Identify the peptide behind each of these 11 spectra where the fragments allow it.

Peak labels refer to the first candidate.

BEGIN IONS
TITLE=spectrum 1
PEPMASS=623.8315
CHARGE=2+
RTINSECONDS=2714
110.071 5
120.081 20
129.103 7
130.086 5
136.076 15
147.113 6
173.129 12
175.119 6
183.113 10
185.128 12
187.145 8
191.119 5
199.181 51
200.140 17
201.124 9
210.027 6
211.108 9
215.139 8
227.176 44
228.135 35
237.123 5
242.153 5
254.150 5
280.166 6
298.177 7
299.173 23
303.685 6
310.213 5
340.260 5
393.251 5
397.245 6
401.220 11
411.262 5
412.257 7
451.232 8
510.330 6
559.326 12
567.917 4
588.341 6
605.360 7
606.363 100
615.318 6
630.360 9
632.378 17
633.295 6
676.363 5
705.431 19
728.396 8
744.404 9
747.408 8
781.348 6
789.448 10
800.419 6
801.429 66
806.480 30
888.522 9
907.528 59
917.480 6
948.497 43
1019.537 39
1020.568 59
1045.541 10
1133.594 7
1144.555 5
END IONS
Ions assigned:
185.128 y(1)+
412.257 y(3)+
559.326 y(4)+
630.360 y(5)+
744.404 y(6)+
801.429 y(7)+
401.220 y(7)++
1019.537 y(9)+
228.135 b(2)+
299.173 b(3)+
948.497 b(9)+
211.108 b(2)-NH3+
200.140 a(2)+
615.318 prec-NH3++
120.081 immonium F
Putative peptide: LNAFGNAFLNR(+10) (confident)
Mass error: -0.7 ppm
Matched intensity: 32%
Precursor neutral mass: 1245.648 Da
Residues whose order the peaks leave open: L1-N2

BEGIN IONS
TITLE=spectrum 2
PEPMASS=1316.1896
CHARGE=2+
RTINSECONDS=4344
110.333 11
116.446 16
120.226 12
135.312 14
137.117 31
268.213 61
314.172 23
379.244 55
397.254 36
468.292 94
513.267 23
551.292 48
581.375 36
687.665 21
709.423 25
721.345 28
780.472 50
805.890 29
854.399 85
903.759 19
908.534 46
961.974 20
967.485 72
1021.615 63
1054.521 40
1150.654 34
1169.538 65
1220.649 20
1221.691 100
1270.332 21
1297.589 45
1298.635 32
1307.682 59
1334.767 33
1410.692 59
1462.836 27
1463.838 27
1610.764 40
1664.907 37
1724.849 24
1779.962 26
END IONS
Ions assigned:
268.213 y(2)+
397.254 y(3)+
468.292 y(4)+
581.375 y(5)+
709.423 y(6)+
780.472 y(7)+
908.534 y(8)+
1021.615 y(9)+
1150.654 y(10)+
1221.691 y(11)+
1334.767 y(12)+
1462.836 y(13)+
1664.907 y(15)+
379.244 b(3)+
551.292 b(5)+
854.399 b(8)+
967.485 b(9)+
1054.521 b(10)+
1169.538 b(11)+
1297.589 b(12)+
1410.692 b(13)+
1610.764 b(15)+
805.890 b(15)++
961.974 b(18)++
137.117 y(1)-H2O+
1307.682 prec-NH3++
314.172 int(IAE)
1463.838 y(13)+ iso1
Putative peptide: K(+8)LEGDSTDLSDQIAELQAQIAELK(+8) (confident)
Mass error: +0.9 ppm
Matched intensity: 83%
Precursor neutral mass: 2630.365 Da
Residues whose order the peaks leave open: K1-E3, G4-D5, S6-D8, L23-K24

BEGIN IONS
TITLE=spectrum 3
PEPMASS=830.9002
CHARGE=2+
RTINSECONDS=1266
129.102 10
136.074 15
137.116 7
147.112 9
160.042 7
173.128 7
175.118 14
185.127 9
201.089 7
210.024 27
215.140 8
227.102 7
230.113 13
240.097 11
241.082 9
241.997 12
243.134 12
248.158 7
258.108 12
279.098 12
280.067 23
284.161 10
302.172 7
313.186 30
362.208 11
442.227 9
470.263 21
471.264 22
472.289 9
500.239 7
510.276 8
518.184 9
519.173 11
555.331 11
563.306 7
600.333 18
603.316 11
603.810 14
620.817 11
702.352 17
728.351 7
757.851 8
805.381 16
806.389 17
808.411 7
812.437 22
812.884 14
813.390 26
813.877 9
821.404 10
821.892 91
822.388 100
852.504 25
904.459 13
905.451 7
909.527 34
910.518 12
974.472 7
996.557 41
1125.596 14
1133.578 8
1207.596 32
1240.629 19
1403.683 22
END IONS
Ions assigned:
147.112 y(1)+
555.331 y(4)+
852.504 y(7)+
909.527 y(8)+
996.557 y(9)+
1125.596 y(10)+
563.306 y(10)++
1240.629 y(11)+
620.817 y(11)++
1403.683 y(12)+
702.352 y(12)++
258.108 b(2)+
757.851 b(13)++
129.102 y(1)-H2O+
240.097 b(2)-H2O+
241.082 b(2)-NH3+
518.184 b(4)-H2O+
519.173 b(4)-NH3+
230.113 a(2)+
821.892 prec-H2O++
822.388 prec-NH3++
279.098 int(YD)
136.074 immonium Y
Putative peptide: QEYDESGPSIVH(ox)RK (likely)
Precursor neutral mass: 1659.786 Da

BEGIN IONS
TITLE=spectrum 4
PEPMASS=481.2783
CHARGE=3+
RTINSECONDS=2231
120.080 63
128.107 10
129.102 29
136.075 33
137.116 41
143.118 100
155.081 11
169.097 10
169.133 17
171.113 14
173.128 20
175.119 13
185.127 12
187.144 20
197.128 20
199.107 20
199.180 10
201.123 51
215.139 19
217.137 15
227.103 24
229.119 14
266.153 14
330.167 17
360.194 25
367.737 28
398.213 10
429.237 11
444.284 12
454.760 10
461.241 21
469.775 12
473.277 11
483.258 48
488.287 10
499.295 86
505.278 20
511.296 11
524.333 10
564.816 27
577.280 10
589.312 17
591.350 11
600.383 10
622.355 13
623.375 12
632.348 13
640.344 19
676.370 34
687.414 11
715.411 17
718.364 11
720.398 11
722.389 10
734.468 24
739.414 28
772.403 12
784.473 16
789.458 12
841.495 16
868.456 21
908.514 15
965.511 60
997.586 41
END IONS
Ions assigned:
175.119 y(1)+
600.383 y(5)+
715.411 y(6)+
997.586 y(8)+
499.295 y(8)++
564.816 y(9)++
201.123 b(2)+
173.128 a(2)+
Putative peptide: VTIMPK(cam)DIQLAR (likely)
Precursor neutral mass: 1440.813 Da

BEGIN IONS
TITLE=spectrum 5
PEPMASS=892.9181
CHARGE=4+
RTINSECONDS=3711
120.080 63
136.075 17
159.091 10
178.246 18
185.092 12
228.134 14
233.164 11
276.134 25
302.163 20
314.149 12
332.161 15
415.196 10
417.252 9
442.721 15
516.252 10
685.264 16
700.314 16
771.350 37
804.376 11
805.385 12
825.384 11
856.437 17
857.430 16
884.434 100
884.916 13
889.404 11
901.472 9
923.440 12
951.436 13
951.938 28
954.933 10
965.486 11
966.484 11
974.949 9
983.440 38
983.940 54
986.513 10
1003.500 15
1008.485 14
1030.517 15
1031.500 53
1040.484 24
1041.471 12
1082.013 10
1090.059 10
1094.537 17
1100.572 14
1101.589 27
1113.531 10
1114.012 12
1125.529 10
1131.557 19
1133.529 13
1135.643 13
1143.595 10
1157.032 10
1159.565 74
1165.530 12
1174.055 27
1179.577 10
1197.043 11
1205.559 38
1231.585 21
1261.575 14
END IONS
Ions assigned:
302.163 y(2)+
965.486 y(8)+
1094.537 y(9)+
1231.585 y(10)+
889.404 y(15)++
954.933 y(16)++
983.440 y(17)++
1113.531 y(19)++
1157.032 y(20)++
1205.559 y(21)++
700.314 b(5)+
771.350 b(6)+
884.434 b(7)+
442.721 b(7)++
1031.500 b(8)+
516.252 b(8)++
1159.565 b(9)+
951.436 y(17)-CH4SO++
1197.043 y(21)-NH3++
951.938 b(16)-H2O++
856.437 a(7)+
185.092 int(PS)
276.134 int(FQ)
314.149 int(PSF-H2O)
332.161 int(PSF)
120.080 immonium F
966.484 y(8)+ iso1
983.940 y(17)++ iso1
Putative peptide: FR(+10)C(cam)PEALFQPSFLGMESC(cam)GIHETTFNSIM(ox)K(+8) (probable)
Mass error: +0.5 ppm
Matched intensity: 61%
Precursor neutral mass: 3567.643 Da
Residues whose order the peaks leave open: F1-E5, F12-L13, E16-I20, T23-I28, M29-K30

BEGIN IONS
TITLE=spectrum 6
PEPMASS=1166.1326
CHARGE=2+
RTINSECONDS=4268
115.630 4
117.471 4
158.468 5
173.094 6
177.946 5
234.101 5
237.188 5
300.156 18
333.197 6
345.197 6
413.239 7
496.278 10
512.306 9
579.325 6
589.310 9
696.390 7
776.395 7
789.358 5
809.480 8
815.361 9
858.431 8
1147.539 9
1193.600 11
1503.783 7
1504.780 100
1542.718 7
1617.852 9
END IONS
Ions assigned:
776.395 y(6)+
1193.600 y(10)+
1504.780 y(13)+
1617.852 y(14)+
300.156 b(3)+
413.239 b(4)+
512.306 b(5)+
858.431 y(7)-NH3+
696.390 b(7)-H2O+
809.480 b(8)-H2O+
Putative peptide: LGEIVTTIPTIGFNVETVEYK(+8) (probable)
Mass error: +0.2 ppm
Matched intensity: 63%
Precursor neutral mass: 2330.251 Da
Residues whose order the peaks leave open: L1-E3, P9-I11, G12-V15, E16-K21

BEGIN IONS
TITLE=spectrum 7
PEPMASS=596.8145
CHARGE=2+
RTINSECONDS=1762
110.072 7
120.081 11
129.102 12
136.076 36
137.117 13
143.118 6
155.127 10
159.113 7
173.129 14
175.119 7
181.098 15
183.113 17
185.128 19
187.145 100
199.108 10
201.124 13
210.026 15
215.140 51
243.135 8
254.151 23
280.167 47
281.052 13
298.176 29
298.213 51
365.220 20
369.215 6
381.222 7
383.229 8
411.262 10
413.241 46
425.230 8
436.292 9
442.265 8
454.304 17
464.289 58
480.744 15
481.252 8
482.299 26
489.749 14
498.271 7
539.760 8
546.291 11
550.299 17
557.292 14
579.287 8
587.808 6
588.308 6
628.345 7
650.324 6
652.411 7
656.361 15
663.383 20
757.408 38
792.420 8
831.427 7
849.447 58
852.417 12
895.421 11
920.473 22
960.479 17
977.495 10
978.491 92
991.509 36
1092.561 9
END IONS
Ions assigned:
185.128 y(1)+
298.213 y(2)+
413.241 y(3)+
550.299 y(4)+
663.383 y(5)+
792.420 y(6)+
849.447 y(7)+
425.230 y(7)++
978.491 y(8)+
489.749 y(8)++
546.291 y(9)++
215.140 b(2)+
895.421 b(8)+
960.479 y(8)-H2O+
480.744 y(8)-H2O++
187.145 a(2)+
587.808 prec-H2O++
588.308 prec-NH3++
243.135 int(LE)
110.072 immonium H
Putative peptide: TLEGELHDLR(+10) (confident)
Mass error: +1.8 ppm
Matched intensity: 45%
Precursor neutral mass: 1191.614 Da
Residues whose order the peaks leave open: none

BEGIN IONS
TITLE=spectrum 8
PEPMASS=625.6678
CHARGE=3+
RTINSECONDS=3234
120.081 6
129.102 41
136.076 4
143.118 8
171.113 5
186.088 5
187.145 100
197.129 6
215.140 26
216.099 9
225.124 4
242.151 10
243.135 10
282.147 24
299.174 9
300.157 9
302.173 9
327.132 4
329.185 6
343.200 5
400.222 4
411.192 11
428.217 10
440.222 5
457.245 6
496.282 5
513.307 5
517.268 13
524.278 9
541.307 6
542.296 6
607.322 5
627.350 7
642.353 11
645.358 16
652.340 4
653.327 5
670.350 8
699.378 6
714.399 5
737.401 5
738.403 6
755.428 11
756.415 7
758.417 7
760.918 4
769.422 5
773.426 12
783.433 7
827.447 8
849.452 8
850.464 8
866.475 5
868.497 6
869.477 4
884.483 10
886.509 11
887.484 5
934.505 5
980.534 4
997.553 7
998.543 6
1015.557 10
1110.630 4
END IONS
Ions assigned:
738.403 y(12)++
887.484 y(15)++
215.140 b(2)+
343.200 b(3)+
400.222 b(4)+
513.307 b(5)+
642.353 b(6)+
755.428 b(7)+
884.483 b(8)+
997.553 b(9)+
129.102 y(1)-H2O+
197.129 b(2)-H2O+
496.282 b(5)-NH3+
866.475 b(8)-H2O+
980.534 b(9)-NH3+
187.145 a(2)+
282.147 int(GLE-H2O)
299.174 int(LQG)
300.157 int(GLE)
329.185 int(LQS)
428.217 int(QGLE)
457.245 int(LQSQ)
Putative peptide: TLQGLEIELQSQLSM(cam)K (likely)
Precursor neutral mass: 1873.982 Da

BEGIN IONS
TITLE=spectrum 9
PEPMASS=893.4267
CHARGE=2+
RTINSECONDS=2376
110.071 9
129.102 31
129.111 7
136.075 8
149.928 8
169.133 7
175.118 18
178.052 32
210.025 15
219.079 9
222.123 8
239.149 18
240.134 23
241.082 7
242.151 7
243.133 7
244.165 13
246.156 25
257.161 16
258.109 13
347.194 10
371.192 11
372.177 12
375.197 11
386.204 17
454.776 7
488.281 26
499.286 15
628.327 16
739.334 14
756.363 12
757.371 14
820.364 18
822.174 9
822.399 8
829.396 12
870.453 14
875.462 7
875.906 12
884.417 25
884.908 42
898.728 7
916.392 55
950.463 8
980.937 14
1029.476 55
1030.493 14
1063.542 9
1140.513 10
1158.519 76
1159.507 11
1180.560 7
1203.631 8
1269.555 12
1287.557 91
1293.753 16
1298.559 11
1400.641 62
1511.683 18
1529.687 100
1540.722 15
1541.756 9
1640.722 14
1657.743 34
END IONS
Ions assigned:
175.118 y(1)+
246.156 y(2)+
375.197 y(3)+
488.281 y(4)+
756.363 y(6)+
916.392 y(7)+
1029.476 y(8)+
1158.519 y(9)+
1287.557 y(10)+
1400.641 y(11)+
1529.687 y(12)+
1657.743 y(13)+
257.161 b(2)+
386.204 b(3)+
499.286 b(4)+
628.327 b(5)+
757.371 b(6)+
870.453 b(7)+
1030.493 b(8)+
1298.559 b(10)+
739.334 y(6)-NH3+
1140.513 y(9)-H2O+
1269.555 y(10)-H2O+
1511.683 y(12)-H2O+
1640.722 y(13)-NH3+
820.364 y(13)-H2O++
239.149 b(2)-H2O+
240.134 b(2)-NH3+
884.417 prec-H2O++
884.908 prec-NH3++
243.133 int(EL)
258.109 int(QE)
371.192 int(QEL)
372.177 int(ELE)
110.071 immonium H
Putative peptide: KQELEEIC(cam)H(ox)DLEAR (likely)
Precursor neutral mass: 1784.839 Da

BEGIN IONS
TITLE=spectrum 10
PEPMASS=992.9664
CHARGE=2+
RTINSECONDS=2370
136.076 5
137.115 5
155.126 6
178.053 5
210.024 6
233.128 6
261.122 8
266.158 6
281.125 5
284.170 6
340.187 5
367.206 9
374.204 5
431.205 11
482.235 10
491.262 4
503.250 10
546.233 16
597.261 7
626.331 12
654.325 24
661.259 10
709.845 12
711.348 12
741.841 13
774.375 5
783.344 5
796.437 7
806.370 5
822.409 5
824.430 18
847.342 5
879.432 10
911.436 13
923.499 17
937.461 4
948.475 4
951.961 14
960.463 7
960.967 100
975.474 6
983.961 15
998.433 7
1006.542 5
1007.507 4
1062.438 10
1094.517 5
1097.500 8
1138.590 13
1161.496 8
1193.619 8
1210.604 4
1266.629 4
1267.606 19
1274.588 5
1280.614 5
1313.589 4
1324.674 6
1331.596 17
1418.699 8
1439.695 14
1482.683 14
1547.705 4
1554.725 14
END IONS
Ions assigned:
155.126 y(1)+
284.170 y(2)+
431.205 y(3)+
546.233 y(4)+
661.259 y(5)+
847.342 y(6)+
1062.438 y(8)+
1482.683 y(12)+
741.841 y(12)++
806.370 y(13)++
911.436 y(15)++
261.122 b(2)+
374.204 b(3)+
503.250 b(4)+
923.499 b(8)+
1138.590 b(10)+
1324.674 b(11)+
1439.695 b(12)+
1554.725 b(13)+
137.115 y(1)-H2O+
266.158 y(2)-H2O+
367.206 y(3)-CH4SO+
482.235 y(4)-CH4SO+
597.261 y(5)-CH4SO+
783.344 y(6)-CH4SO+
998.433 y(8)-CH4SO+
709.845 y(12)-CH4SO++
879.432 y(15)-CH4SO++
1006.542 b(9)-H2O+
654.325 b(11)-NH3++
711.348 b(12)-H2O++
233.128 a(2)+
960.967 prec-CH4SO++
983.961 prec-H2O++
340.187 int(PIE)
136.076 immonium Y
Putative peptide: YPIEHGIITNWDDM(ox)EK(+8) (confident)
Mass error: +2.8 ppm
Matched intensity: 68%
Precursor neutral mass: 1983.918 Da
Residues whose order the peaks leave open: H5-I8, T9-N10

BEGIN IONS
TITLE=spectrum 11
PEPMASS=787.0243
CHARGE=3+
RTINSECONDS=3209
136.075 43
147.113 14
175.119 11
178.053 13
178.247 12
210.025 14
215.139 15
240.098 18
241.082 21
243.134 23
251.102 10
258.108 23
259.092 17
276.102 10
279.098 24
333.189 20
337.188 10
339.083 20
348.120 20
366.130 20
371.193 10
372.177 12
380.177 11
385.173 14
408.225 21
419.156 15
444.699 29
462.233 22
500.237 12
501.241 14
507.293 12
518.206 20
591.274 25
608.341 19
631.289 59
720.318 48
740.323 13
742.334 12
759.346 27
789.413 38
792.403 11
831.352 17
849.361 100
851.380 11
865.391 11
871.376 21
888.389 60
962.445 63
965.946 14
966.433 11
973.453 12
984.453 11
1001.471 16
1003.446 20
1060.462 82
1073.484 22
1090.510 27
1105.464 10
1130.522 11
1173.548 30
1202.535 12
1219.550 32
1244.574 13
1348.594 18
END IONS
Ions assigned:
276.102 b(2)+
518.206 b(4)+
631.289 b(5)+
759.346 b(6)+
888.389 b(7)+
1001.471 b(8)+
1130.522 b(9)+
871.376 b(7)-NH3+
984.453 b(8)-NH3+
Putative peptide: M(ox)QQNIQELEEQLEEEESAR(+10) (possible)
Precursor neutral mass: 2358.051 Da

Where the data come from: The biological source of the sample is Homo sapiens. The study asks how the stress granule nucleator G3BP1 partitions mRNAs and proteins under arsenite-induced oxidative stress in prostate cancer PC-3 cells. For proteomics, APEX proximity labelling compared heavy SILAC cells expressing APEX-G3BP1 with light SILAC cells expressing empty APEX vector, with or without arsenite. Biotinylated proteins were pulled down with streptavidin and the light and heavy samples were mixed per run. Conditions of this sample: strain: PC-3; material: cells; extract: streptavidin pull-down of APEX-biotinylated proteins; silac mix: light empty-vector APEX control and heavy APEX-G3BP1. Cleavage enzyme: trypsin. Measured on Orbitrap Fusion Lumos (HCD).